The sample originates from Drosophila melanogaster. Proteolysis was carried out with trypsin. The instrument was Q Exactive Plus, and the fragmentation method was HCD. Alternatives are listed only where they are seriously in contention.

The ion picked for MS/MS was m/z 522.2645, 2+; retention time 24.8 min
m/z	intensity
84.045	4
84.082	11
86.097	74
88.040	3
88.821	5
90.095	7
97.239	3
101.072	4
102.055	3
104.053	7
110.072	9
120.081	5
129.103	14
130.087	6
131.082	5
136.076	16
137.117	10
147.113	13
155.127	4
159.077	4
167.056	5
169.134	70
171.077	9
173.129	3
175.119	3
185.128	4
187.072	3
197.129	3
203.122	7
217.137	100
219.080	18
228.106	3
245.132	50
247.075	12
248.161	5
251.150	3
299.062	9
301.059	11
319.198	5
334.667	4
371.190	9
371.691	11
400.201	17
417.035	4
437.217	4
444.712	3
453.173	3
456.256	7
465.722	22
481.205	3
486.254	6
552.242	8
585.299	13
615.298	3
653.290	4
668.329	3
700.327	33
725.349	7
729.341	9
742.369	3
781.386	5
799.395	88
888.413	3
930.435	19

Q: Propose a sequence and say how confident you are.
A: LMVDEHATK
Assignment confidence: very strong, 99%

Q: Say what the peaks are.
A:
84.05	imm E-H2O
84.08	imm K-NH3
86.10	imm L/I
88.04	imm D
102.06	imm E
104.05	imm M
110.07	imm H
129.10	y1-H2O
130.09	y1-NH3
147.11	y1
217.14	a2
245.13	b2
248.16	y2
319.20	y3
400.20	y7++
453.17	int. DEHA
456.26	y4
465.72	y8++
481.21	int. VDEH
585.30	y5
700.33	y6
781.39	y7-H2O
799.40	y7
930.44	y8

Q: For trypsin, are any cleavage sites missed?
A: None were missed.

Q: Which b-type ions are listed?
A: b2.